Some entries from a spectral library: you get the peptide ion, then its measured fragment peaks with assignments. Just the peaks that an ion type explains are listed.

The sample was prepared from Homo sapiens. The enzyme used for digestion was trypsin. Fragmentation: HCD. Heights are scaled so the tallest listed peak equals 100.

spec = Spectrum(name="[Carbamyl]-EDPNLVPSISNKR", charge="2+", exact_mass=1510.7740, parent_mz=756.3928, msms=[(173.056,4,"b1"),(175.119,11,"y1"),(212.103,34,"internal PN"),(325.187,22,"internal PNL"),(327.130,7,"internal DPN"),(401.232,3,"y7²⁺"),(424.255,6,"internal PNLV"),(440.216,5,"internal DPNL"),(499.178,16,"b4"),(612.262,15,"b5"),(612.856,6,"y11²⁺"),(784.437,4,"y7-NH3"),(801.458,100,"y7"),(900.526,20,"y8"),(1013.611,5,"y9")])
Conf.: very strong

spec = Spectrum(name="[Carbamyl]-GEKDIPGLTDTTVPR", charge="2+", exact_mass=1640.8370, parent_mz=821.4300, msms=[(175.119,2,"y1"),(244.128,2,"internal KD"),(255.146,2,"y2-NH3"),(272.172,10,"y2"),(357.213,6,"internal KDI"),(373.173,2,"internal EKD"),(455.188,5,"b4-H2O"),(456.174,6,"b4-NH3"),(473.200,41,"b4"),(558.290,10,"a5"),(569.260,5,"b5-NH3"),(573.338,14,"y5"),(586.285,8,"b5"),(688.361,2,"y6"),(789.418,5,"y7"),(902.494,2,"y8"),(959.518,8,"y9"),(1056.569,100,"y10"),(1169.654,6,"y11")])
Conf.: very strong

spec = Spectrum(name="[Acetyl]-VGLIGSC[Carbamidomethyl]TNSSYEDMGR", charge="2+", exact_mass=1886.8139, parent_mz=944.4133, msms=[(114.092,3,"a1"),(133.043,3,"C(cam) immonium"),(136.076,6,"Y immonium"),(142.086,7,"b1"),(158.092,3,"y1-NH3"),(171.112,8,"a2"),(175.119,10,"y1"),(199.107,24,"b2"),(232.140,17,"y2"),(258.144,2,"internal IGS"),(284.196,51,"a3"),(312.191,100,"b3"),(363.180,30,"y3"),(425.273,22,"b4"),(478.208,11,"y4"),(482.300,12,"b5"),(607.247,9,"y5"),(770.312,8,"y6"),(857.345,16,"y7"),(1041.398,3,"y9-NH3"),(1058.421,15,"y9"),(1159.469,15,"y10"),(1445.531,4,"y13-H2O"),(1446.506,8,"y13-NH3"),(1463.544,49,"y13")])
Conf.: very strong